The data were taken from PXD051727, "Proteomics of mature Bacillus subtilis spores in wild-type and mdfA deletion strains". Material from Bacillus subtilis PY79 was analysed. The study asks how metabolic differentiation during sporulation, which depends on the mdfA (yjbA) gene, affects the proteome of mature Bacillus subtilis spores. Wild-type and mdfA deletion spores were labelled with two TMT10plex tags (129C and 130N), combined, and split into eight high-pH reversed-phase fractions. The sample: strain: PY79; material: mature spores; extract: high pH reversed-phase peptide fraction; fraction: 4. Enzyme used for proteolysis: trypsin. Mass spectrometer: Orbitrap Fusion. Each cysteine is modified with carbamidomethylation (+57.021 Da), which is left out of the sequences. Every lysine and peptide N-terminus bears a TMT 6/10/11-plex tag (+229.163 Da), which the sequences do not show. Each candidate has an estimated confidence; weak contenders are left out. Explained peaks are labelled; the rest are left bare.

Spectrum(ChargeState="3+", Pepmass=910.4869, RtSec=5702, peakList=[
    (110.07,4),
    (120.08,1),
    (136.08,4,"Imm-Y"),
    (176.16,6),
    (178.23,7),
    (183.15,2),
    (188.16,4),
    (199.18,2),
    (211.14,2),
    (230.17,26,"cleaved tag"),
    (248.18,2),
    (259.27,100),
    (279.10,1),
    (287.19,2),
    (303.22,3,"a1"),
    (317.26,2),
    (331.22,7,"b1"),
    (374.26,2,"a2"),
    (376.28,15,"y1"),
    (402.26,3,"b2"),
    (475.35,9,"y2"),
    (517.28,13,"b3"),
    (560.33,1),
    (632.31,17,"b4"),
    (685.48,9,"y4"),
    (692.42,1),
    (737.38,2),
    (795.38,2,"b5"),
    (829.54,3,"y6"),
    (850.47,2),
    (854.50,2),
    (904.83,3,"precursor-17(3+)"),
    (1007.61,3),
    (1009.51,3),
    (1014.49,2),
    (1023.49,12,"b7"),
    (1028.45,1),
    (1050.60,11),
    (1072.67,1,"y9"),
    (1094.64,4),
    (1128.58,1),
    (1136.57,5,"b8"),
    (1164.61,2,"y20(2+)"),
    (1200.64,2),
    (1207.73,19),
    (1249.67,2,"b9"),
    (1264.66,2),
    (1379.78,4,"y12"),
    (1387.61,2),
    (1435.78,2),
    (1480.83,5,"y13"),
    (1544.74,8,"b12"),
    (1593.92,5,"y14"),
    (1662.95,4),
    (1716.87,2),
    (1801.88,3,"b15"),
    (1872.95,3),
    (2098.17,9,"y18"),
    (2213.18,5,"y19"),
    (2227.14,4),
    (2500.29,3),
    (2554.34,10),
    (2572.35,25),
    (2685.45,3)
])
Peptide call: TADDYDLILTGDLSGVGSPIVK and a sodium ion in place of a proton (+21.982 Da), position not fixed by the fragments - good, 90%
Organism: Bacillus subtilis; Observed mass: 2728.439 Da